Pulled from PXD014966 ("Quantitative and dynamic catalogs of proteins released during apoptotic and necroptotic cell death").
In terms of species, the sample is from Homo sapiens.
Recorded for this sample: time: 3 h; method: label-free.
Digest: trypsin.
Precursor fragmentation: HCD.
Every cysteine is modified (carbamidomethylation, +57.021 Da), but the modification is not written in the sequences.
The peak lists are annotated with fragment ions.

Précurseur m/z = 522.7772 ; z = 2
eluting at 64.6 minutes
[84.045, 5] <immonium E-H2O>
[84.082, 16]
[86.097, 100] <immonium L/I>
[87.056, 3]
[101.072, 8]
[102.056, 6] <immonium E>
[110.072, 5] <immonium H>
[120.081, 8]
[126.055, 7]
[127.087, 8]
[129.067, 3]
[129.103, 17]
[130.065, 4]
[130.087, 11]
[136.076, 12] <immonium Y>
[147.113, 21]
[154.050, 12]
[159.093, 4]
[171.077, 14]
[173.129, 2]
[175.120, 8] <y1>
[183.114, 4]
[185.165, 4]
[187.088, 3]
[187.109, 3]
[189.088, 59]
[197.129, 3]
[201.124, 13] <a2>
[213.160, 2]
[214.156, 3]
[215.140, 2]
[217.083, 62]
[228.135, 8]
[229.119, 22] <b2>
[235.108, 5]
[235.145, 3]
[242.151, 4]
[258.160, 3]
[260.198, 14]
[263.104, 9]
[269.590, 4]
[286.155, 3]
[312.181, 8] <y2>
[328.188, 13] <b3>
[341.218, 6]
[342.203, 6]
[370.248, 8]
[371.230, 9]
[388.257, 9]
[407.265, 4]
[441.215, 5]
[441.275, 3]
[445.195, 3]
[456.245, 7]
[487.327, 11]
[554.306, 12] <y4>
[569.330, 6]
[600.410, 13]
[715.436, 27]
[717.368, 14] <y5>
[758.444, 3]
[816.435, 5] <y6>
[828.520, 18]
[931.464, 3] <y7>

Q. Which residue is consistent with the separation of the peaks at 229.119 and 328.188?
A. The residue mass of valine (V) is 99.068, which matches the gap of 99.069.

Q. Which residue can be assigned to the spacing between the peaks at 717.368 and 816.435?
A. Gap 99.067: valine (V), residue mass 99.068.

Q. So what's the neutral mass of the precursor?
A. 1043.540 Da, the result of (m/z minus 1.00728) times 2.

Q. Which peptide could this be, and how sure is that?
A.
1. LDVYIEHR: very high

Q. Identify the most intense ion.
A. Peak at m/z 86.097, assigned immonium L/I: the immonium ion of leucine or isoleucine.

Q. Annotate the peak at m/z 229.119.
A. The peak at m/z 229.119 is b2: the first 2 residues (LD), charge 1+.

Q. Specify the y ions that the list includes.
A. y1, y2, y4, y5, y6 and y7.

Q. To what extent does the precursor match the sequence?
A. By calculation the m/z is 522.7773, which means an error of -0.1 ppm.